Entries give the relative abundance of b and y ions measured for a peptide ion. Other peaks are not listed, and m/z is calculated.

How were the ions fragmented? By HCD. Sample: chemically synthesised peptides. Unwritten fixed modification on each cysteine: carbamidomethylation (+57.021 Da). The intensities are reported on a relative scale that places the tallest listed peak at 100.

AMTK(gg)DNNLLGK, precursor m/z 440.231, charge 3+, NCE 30
147.113 | 24.0 y1+
159.113 | 1.0 y3++
203.085 | 22.0 b2+
204.134 | 100.0 y2+
215.655 | 2.0 y4++
304.133 | 4.0 b3+
317.218 | 68.0 y3+
430.302 | 23.0 y4+
508.280 | 10.0 y8++
544.345 | 11.0 y5+
546.270 | 2.0 b4+
558.804 | 29.0 y9++
624.324 | 3.0 y10++
658.388 | 9.0 y6+
661.297 | 3.0 b5+
773.415 | 35.0 y7+
775.340 | 3.0 b6+
889.383 | 4.0 b7+
1015.553 | 4.0 y8+

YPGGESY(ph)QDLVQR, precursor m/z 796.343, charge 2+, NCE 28
175.119 | 5.0 y1+
261.123 | 6.0 b2+
303.178 | 9.0 y2+
318.145 | 3.0 b3+
375.166 | 2.0 b4+
402.246 | 8.0 y3+
504.209 | 6.0 b5+
515.330 | 13.0 y4+
591.241 | 1.0 b6+
630.357 | 5.0 y5+
666.285 | 3.0 y11++
714.811 | 100.0 y12++
758.416 | 6.0 y6+
834.271 | 1.0 b7+
962.329 | 1.0 b8+
1001.445 | 6.0 y7+
1077.356 | 6.0 b9+
1088.477 | 15.0 y8+
1190.440 | 2.0 b10+
1217.520 | 2.0 y9+
1274.541 | 8.0 y10+
1289.509 | 2.0 b11+
1331.563 | 25.0 y11+
1417.567 | 1.0 b12+
1428.615 | 2.0 y12+

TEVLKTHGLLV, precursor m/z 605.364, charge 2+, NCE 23
118.086 | 1.0 y1+
231.098 | 52.0 b2+
231.170 | 24.0 y2+
330.166 | 30.0 b3+
344.254 | 2.0 y3+
401.276 | 3.0 y4+
433.740 | 3.0 b8++
440.784 | 1.0 y8++
443.250 | 11.0 b4+
490.282 | 29.0 b9++
538.335 | 7.0 y5+
546.824 | 100.0 b10++
554.840 | 5.0 y10++
639.382 | 8.0 y6+
672.393 | 4.0 b6+
767.477 | 20.0 y7+
809.452 | 8.0 b7+
866.473 | 4.0 b8+
880.561 | 25.0 y8+
1092.641 | 2.0 b10+

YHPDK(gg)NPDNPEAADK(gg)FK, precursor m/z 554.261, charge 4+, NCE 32
147.113 | 7.0 y1+
294.181 | 18.0 y2+
301.130 | 100.0 b2+
361.695 | 4.0 y5++
435.199 | 5.0 b6++
510.261 | 15.0 y8++
513.209 | 3.0 b4+
536.319 | 21.0 y3+
541.239 | 5.0 b8++
598.260 | 45.0 b9++
646.786 | 11.0 b10++
651.346 | 46.0 y4+
673.323 | 6.0 y11++
711.308 | 9.0 b11++
722.383 | 49.0 y5+
746.826 | 7.0 b12++
755.347 | 5.0 b5+
782.345 | 4.0 b13++
793.420 | 68.0 y6+
869.390 | 11.0 b6+
922.463 | 7.0 y7+
1019.516 | 11.0 y8+
1195.513 | 6.0 b9+

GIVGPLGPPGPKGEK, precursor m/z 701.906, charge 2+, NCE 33
147.113 | 13.0 y1+
171.113 | 37.0 b2+
270.181 | 12.0 b3+
327.203 | 10.0 b4+
333.177 | 12.0 y3+
405.229 | 7.0 y8++
424.255 | 12.0 b5+
433.740 | 8.0 y9++
490.282 | 4.0 y10++
537.340 | 3.0 b6+
538.809 | 42.0 y11++
558.325 | 16.0 y5+
567.319 | 63.0 y12++
594.361 | 4.0 b7+
615.346 | 10.0 y6+
616.854 | 26.0 y13++
712.399 | 29.0 y7+
809.452 | 100.0 y8+
866.473 | 94.0 y9+
979.557 | 16.0 y10+
1076.610 | 38.0 y11+
1133.631 | 53.0 y12+
1232.700 | 10.0 y13+
1256.700 | 4.0 b14+

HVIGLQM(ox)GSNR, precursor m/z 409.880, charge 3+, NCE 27
175.119 | 9.0 y1+
237.135 | 25.0 b2+
260.666 | 4.0 b5++
289.162 | 5.0 y2+
290.629 | 7.0 y5++
324.695 | 5.0 b6++
350.219 | 8.0 b3+
354.658 | 4.0 y6++
376.194 | 12.0 y3+
398.213 | 4.0 b7++
407.240 | 78.0 b4+
433.215 | 100.0 y4+
520.324 | 59.0 b5+
580.251 | 54.0 y5+
648.383 | 23.0 b6+
708.309 | 3.0 y6+

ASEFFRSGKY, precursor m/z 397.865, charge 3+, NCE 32
159.076 | 34.0 b2+
182.081 | 78.0 y1+
310.176 | 14.0 y2+
379.203 | 12.0 y6++
452.737 | 28.0 y7++
454.230 | 7.0 y4+
560.775 | 11.0 y9++
610.331 | 26.0 y5+
757.399 | 87.0 y6+
904.468 | 100.0 y7+
1033.510 | 5.0 y8+

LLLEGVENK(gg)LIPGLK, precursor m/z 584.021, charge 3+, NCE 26
147.113 | 2.0 y1+
227.175 | 35.0 b2+
260.197 | 1.0 y2+
340.259 | 4.0 b3+
414.271 | 39.0 y4+
441.792 | 2.0 y7++
469.302 | 3.0 b4+
498.814 | 1.0 y8++
527.355 | 6.0 y5+
555.811 | 2.0 b9++
563.335 | 3.0 y9++
612.353 | 1.0 b10++
612.869 | 2.0 y10++
625.392 | 1.0 b6+
640.439 | 7.0 y6+
641.380 | 14.0 y11++
705.901 | 20.0 y12++
754.435 | 3.0 b7+
762.443 | 100.0 y13++
818.985 | 20.0 y14++
868.477 | 3.0 b8+
882.577 | 1.0 y7+
996.620 | 2.0 y8+
1110.615 | 12.0 b9+
1125.663 | 4.0 y9+
1223.699 | 3.0 b10+
1224.731 | 2.0 y10+
1281.753 | 2.0 y11+

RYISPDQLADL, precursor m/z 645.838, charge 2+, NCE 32
132.102 | 13.0 y1+
247.129 | 27.0 y2+
318.166 | 4.0 y3+
320.172 | 2.0 b2+
366.687 | 7.0 b6++
430.717 | 13.0 b7++
433.256 | 20.0 b3+
487.259 | 12.0 b8++
520.288 | 39.0 b4+
522.777 | 2.0 b9++
732.367 | 38.0 b6+
771.388 | 2.0 y7+
860.426 | 100.0 b7+
973.510 | 25.0 b8+
1044.547 | 27.0 b9+
1159.574 | 19.0 b10+